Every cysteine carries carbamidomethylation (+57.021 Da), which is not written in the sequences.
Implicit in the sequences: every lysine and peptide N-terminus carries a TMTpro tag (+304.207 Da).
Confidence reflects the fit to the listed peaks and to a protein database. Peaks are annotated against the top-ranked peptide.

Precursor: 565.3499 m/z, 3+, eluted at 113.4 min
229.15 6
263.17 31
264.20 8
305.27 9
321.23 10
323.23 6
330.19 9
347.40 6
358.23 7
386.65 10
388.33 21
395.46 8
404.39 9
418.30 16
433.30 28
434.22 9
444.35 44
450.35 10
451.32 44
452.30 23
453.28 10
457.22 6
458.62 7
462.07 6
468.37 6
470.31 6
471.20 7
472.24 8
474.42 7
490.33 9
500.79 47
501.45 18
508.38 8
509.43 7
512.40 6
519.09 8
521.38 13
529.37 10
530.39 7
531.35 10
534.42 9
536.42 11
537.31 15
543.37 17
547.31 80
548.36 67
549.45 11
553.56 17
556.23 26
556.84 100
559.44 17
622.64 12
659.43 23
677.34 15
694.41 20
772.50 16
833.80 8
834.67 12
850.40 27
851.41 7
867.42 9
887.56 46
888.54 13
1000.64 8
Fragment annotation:
547.31  y(2)-18
500.79  b(6)^2
887.56  b(5)
444.35  b(5)^2
451.32  y(1)
433.30  y(1)-18
659.43  b(3)
694.41  y(3)
559.44  p-18^3
772.50  b(4)
418.30  b(1)
677.34  y(3)-17
888.54  b(5) iso1
622.64  b(8)^2
531.35  b(2)
404.39  y(4)^2
434.22  y(1)-18 iso1
1000.64  b(6)
Rank 1: ILQLDLENK, 0.99
Mods: only the fixed ones; Mass error: +0.4 ppm; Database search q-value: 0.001; Organism: Homo sapiens; Precursor neutral mass: 1693.028 Da; Residues whose order the peaks leave open: E7-N8

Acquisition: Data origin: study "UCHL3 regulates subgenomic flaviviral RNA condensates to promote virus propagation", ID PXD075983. Derived from Homo sapiens. The study asks which host proteins associate with Zika virus subgenomic flaviviral RNA (sfRNA) during infection. HEK293 cells expressing a BoxB-tagged sfRNA or a control RNA motif together with the BASU biotin ligase were infected with Zika virus or mock-infected, and biotinylated proteins were captured on streptavidin and quantified by isobaric-labelled LC-MS/MS. Sample conditions: strain: HEK293; material: streptavidin pulldown of cell lysate; extract: biotinylated proteins (BASU proximity labelling, streptavidin enrichment); mixed conditions: ZIKV sfRNA-BoxB or control RNA motif, Zika virus or mock infection. Proteolysis: trypsin. Peptides were fragmented with CID and the spectra were recorded on Q Exactive HF. Fragment tolerance: 0.5 m/z.